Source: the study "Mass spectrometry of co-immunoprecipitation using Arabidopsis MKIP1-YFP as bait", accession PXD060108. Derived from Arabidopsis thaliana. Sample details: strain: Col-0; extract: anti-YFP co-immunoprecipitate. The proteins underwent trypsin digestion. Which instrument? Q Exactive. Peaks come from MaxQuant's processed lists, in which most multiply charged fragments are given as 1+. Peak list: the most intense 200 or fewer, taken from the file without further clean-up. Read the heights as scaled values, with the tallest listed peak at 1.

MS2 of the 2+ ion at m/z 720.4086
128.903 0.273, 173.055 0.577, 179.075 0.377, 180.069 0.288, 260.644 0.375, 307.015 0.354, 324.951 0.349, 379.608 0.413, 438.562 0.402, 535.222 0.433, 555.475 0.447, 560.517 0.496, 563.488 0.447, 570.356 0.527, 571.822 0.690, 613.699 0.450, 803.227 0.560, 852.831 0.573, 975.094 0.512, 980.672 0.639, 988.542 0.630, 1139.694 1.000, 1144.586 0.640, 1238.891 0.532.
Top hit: DGQPTIDILLINK
Confidence: 60%
Other candidates: none in contention
Labelled peaks: 1139.694: y10, 570.356: y10^2+, 173.055: b2